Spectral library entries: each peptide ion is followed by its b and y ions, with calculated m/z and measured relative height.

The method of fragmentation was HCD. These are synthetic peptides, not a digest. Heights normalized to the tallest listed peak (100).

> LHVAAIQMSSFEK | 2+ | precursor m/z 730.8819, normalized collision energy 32
147.1128 (11.9) [y1]
251.1503 (100.0) [b2]
276.1554 (5.2) [y2]
350.2187 (43.0) [b3]
421.2558 (5.8) [b4]
423.2238 (5.4) [y3]
492.2929 (8.8) [b5]
510.2558 (10.1) [y4]
597.2878 (12.0) [y5]
605.3770 (4.5) [b6]
674.3399 (17.1) [y12^2]
728.3284 (19.5) [y6]
733.4355 (3.2) [b7]
856.3869 (10.3) [y7]
864.4760 (1.5) [b8]
969.4710 (11.5) [y8]
1040.5081 (14.9) [y9]
1111.5452 (44.5) [y10]
1210.6136 (46.4) [y11]

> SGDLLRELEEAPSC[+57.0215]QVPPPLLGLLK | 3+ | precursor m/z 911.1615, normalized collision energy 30
147.1128 (2.4) [y1]
260.0877 (1.0) [b3]
260.1969 (1.3) [y2]
373.1718 (1.2) [b4]
377.2653 (1.9) [y7^2]
425.7917 (9.5) [y8^2]
430.3024 (1.7) [y4]
474.3181 (30.2) [y9^2]
571.7880 (3.0) [b10^2]
607.3066 (4.0) [b11^2]
642.3569 (1.8) [b6]
655.8329 (1.4) [b12^2]
699.3490 (1.2) [b13^2]
753.5233 (7.0) [y7]
759.9393 (3.3) [y14^2]
771.3995 (1.9) [b7]
779.3643 (1.6) [b14^2]
795.4578 (2.0) [y15^2]
843.3936 (3.7) [b15^2]
850.5760 (12.1) [y8]
884.4836 (6.2) [b8]
892.9278 (6.2) [b16^2]
947.6288 (100.0) [y9]
1013.5262 (8.6) [b9]
1046.6973 (7.0) [y10]
1142.5688 (14.2) [b10]
1174.7559 (1.5) [y11]
1213.6060 (47.8) [b11]
1397.6907 (3.5) [b13]
1518.8712 (1.3) [y14]
1685.7799 (1.3) [b15]
1784.8484 (4.3) [b16]

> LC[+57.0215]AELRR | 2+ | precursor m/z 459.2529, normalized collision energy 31
175.1190 (71.2) [y1]
274.1220 (40.2) [b2]
287.1770 (2.6) [y4^2]
322.6956 (18.1) [y5^2]
331.2201 (4.6) [y2]
345.1591 (10.6) [b3]
402.7109 (100.0) [y6^2]
444.3041 (18.8) [y3]
474.2017 (10.5) [b4]
573.3467 (10.4) [y4]
587.2858 (2.0) [b5]
644.3839 (41.2) [y5]
743.3868 (23.8) [b6]
804.4145 (19.2) [y6]

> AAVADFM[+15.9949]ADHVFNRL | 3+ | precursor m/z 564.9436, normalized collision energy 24
132.1019 (0.4) [y1]
143.0815 (20.8) [b2]
242.1499 (20.4) [b3]
288.2030 (0.5) [y2]
313.1870 (4.0) [b4]
393.2245 (1.0) [y6^2]
402.2459 (1.4) [y3]
428.2140 (1.0) [b5]
450.7379 (0.6) [y7^2]
486.2565 (1.3) [y8^2]
549.3143 (3.9) [y4]
559.7742 (4.4) [y9^2]
575.2824 (0.1) [b6]
633.3084 (15.3) [y10^2]
648.3828 (1.6) [y5]
690.8219 (46.4) [y11^2]
726.3405 (100.0) [y12^2]
775.8746 (41.8) [y13^2]
785.4417 (1.7) [y6]
811.3932 (3.5) [y14^2]
900.4686 (1.0) [y7]
971.5057 (1.0) [y8]
1118.5411 (0.3) [y9]
1265.6095 (0.1) [y10]
1380.6365 (0.1) [y11]

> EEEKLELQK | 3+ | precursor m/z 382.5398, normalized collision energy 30
147.1128 (84.6) [y1]
194.6314 (3.7) [y3^2]
259.0925 (1.9) [b2]
275.1714 (50.7) [y2]
379.7422 (32.5) [y6^2]
388.2554 (100.0) [y3]
444.2635 (8.7) [y7^2]
508.7848 (13.0) [y8^2]
517.2980 (81.3) [y4]
630.3821 (70.4) [y5]
758.4771 (4.4) [y6]

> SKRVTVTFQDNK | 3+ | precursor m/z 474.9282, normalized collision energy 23
147.1128 (6.9) [y1]
216.1343 (1.3) [b2]
252.6243 (2.3) [y4^2]
261.1557 (58.0) [y2]
286.6794 (6.4) [b5^2]
326.1585 (12.9) [y5^2]
336.2136 (38.5) [b6^2]
372.2354 (1.8) [b3]
376.1827 (10.7) [y3]
376.6823 (24.3) [y6^2]
386.7374 (28.0) [b7^2]
426.2165 (2.4) [y7^2]
460.2716 (26.4) [b8^2]
471.3038 (6.5) [b4]
504.2412 (30.8) [y4]
524.3009 (9.6) [b9^2]
572.3515 (9.3) [b5]
581.8144 (100.0) [b10^2]
604.3251 (7.6) [y10^2]
638.8359 (9.2) [b11^2]
651.3097 (42.0) [y5]
668.3726 (2.2) [y11^2]
671.4199 (23.2) [b6]
752.3574 (38.5) [y6]
772.4676 (7.9) [b7]
851.4258 (3.9) [y7]
919.5359 (3.3) [b8]

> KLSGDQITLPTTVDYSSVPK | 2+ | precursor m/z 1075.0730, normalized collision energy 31
147.1128 (10.1) [y1]
242.1863 (3.5) [b2]
244.1656 (100.0) [y2]
329.2183 (3.2) [b3]
343.2340 (6.9) [y3]
386.2398 (2.0) [b4]
430.2660 (5.9) [y4]
501.2667 (12.0) [b5]
517.2980 (6.7) [y5]
597.3060 (1.5) [y11^2]
628.3483 (2.8) [b12^2]
629.3253 (8.3) [b6]
677.8824 (1.1) [b13^2]
680.3614 (15.4) [y6]
735.3959 (6.1) [b14^2]
742.4094 (23.0) [b7]
795.3883 (7.1) [y7]
816.9276 (1.5) [b15^2]
843.4570 (16.9) [b8]
894.4567 (2.5) [y8]
956.5411 (63.4) [b9]
995.5044 (2.5) [y9]
1096.5521 (2.2) [y10]
1154.6416 (4.4) [b11]
1193.6049 (46.4) [y11]
1255.6892 (3.2) [b12]
1306.6890 (7.7) [y12]
1354.7577 (4.9) [b13]
1407.7366 (14.7) [y13]
1469.7845 (8.3) [b14]
1520.8207 (4.2) [y14]
1632.8479 (1.8) [b15]
1648.8793 (2.8) [y15]
1763.9061 (1.0) [y16]
1806.9120 (1.5) [b17]
1820.9276 (1.0) [y17]
1905.9803 (6.1) [b18]
1907.9597 (3.9) [y18]